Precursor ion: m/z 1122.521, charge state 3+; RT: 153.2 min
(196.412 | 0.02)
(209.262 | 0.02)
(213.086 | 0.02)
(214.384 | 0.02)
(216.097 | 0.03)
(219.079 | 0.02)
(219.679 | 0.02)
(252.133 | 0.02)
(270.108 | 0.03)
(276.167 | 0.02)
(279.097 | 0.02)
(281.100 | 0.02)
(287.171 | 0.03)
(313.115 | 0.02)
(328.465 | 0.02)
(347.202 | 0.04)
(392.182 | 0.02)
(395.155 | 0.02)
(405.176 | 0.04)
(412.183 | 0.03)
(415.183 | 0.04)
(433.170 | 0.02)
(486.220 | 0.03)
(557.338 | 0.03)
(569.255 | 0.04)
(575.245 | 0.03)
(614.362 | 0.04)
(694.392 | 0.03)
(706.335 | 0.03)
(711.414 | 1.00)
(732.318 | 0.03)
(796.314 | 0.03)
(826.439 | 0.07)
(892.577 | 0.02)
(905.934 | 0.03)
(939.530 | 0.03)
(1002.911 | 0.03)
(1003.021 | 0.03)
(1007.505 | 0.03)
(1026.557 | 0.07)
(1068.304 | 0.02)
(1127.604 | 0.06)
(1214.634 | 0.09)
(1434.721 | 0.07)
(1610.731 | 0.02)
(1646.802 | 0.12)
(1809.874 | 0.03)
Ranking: {"SAGVDYLFAPSTEAM(+15.99)YPDGYSTSIDPGPIATR": "90%"}
Matched intensity: 80%; Bond coverage: 15 of 31; Source protein: Pantothenate synthetase (panC, Q8KBY5); Protein positions: 84-115
Ions assigned:
- PD internal, 213.086
- b3, 216.097
- AM(+15.99) internal, 219.079
- PGP internal, 252.133
- PDG internal, 270.108
- y2, 276.167
- DY internal, 279.097
- y3, 347.202
- DYL internal, 392.182
- b5-H2O, 412.183
- PSTE internal, 415.183
- YPDG internal, 433.170
- PSTEA internal, 486.220
- y5, 557.338
- b6-H2O, 575.245
- y6, 614.362
- y7-NH3, 694.392
- b7, 706.335
- y7, 711.414
- y8, 826.439
- y9, 939.530
- y10, 1026.557
- y11, 1127.604
- y12, 1214.634
- y14, 1434.721
- y16, 1646.802
- y17, 1809.874

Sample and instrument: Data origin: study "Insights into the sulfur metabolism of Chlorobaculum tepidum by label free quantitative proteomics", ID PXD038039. The sample was sourced from Chlorobaculum tepidum TLS. Recorded for this sample: material: whole cell lysate; time: 20 hours post incubation. Protease: trypsin. The peptide ions were fragmented by HCD.